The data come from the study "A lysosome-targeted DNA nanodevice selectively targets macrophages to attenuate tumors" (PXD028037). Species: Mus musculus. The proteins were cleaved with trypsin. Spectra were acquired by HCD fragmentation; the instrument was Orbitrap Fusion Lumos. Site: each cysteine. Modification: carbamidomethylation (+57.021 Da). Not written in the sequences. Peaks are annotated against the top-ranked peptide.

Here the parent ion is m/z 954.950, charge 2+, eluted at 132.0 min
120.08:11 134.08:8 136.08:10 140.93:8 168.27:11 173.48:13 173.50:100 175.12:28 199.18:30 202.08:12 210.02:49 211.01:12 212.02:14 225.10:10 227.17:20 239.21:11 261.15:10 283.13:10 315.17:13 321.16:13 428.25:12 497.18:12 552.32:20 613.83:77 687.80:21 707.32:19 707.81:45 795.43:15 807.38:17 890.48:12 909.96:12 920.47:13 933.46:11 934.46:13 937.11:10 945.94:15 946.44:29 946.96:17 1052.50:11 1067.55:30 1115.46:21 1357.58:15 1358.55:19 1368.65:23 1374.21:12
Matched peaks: 175.12: y1 +R | 552.32: y4 +LTY | 613.83: y9++ | 497.18: b5 | 1115.46: b10 | 1357.58: b12 +LE | 321.16: y2-NH3 | 945.94: parent-H2O++ | 946.44: parent-NH3++ | 120.08: imm(F) | 136.08: imm(Y)
Top hit: [Gln->pyro-Glu]-QPCGAADRFELELTYR [90%]
Chemical formula: C83H125N23O27S
Theoretical neutral mass: 1907.8836 Da
Matched intensity: 28%
Backbone bonds with an ion: 5 of 15
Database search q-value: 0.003
Protein's organism: Mus musculus
Order taken from the database: Q1-A5, A6-D7, R8-E10, L11-E12, L13-Y15